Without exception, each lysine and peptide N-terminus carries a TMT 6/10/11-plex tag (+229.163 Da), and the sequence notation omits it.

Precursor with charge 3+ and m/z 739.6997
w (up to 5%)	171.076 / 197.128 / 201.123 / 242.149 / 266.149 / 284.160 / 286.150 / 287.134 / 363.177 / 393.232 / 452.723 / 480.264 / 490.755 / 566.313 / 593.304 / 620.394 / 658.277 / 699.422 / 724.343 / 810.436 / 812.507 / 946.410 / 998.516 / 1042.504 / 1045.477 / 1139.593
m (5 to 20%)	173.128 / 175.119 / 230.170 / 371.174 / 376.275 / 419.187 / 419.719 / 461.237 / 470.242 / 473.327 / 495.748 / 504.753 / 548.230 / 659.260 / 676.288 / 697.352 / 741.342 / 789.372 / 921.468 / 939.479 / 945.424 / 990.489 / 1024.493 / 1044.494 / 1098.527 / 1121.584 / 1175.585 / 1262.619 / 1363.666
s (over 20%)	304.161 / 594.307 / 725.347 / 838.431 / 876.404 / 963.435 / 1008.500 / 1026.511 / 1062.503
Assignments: [(173.128, "internal SI-CO"), (175.119, "y1"), (201.123, "internal SI"), (230.170, "cleaved tag"), (242.149, "internal LQ"), (286.150, "y2-H2O"), (287.134, "y2-NH3"), (304.161, "y2"), (393.232, "b1"), (419.187, "y3"), (480.264, "b2"), (548.230, "y4"), (566.313, "a3"), (594.307, "b3"), (658.277, "y5-H2O"), (659.260, "y5-NH3"), (676.288, "y5"), (741.342, "b4"), (789.372, "y6"), (876.404, "y7"), (945.424, "y8-H2O"), (946.410, "y8-NH3"), (963.435, "y8"), (1024.493, "b7-H2O"), (1042.504, "b7"), (1044.494, "y9-H2O"), (1045.477, "y9-NH3"), (1062.503, "y9"), (1175.585, "y10"), (1262.619, "y11"), (1363.666, "y12")]
Shortlist:
  YSNM[Oxidation]LTSIVSSLQEDER: 99%
Modifications: oxidation on M4
Chemical formula: C90[13C]4H154N23[15N]O35S
Explained intensity: 55%
Bonds covered: 16 of 16
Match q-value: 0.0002
Source protein: NAD(+) hydrolase sarm1 (Sarm, Q6IDD9)
Residues: 340-356
Species: Drosophila melanogaster
Residues whose order the peaks leave open: none

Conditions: Sample from Drosophila melanogaster. Sample conditions: run type: fraction series; strain: w1118; material: thorax (skeletal muscle), male; mixed conditions: age 1 week and 8 weeks; fraction: 2. Protein digestion was performed with trypsin. These are HCD spectra acquired on Orbitrap Fusion.